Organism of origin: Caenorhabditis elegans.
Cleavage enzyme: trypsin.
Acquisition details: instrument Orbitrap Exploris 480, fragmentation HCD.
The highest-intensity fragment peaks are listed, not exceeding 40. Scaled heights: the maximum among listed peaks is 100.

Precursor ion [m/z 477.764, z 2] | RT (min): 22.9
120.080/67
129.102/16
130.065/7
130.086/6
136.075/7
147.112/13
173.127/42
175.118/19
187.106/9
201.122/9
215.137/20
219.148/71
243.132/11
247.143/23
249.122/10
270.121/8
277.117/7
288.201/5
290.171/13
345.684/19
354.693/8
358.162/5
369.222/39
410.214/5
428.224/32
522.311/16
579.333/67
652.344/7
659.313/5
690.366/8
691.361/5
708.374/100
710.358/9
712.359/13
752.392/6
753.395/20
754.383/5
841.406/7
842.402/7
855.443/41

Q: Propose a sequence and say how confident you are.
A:
  VFEGPHLR | 90%

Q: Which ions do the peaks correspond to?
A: {"175.118": "y1", "288.201": "y2", "522.311": "y4", "579.333": "y5", "290.171": "y5(2+)", "708.374": "y6", "354.693": "y6(2+)", "855.443": "y7", "428.224": "y7(2+)", "247.143": "b2", "690.366": "y6-H2O", "345.684": "y6-H2O(2+)", "219.148": "a2", "249.122": "internal-FE-CO", "277.117": "internal-FE", "120.080": "Imm-F"}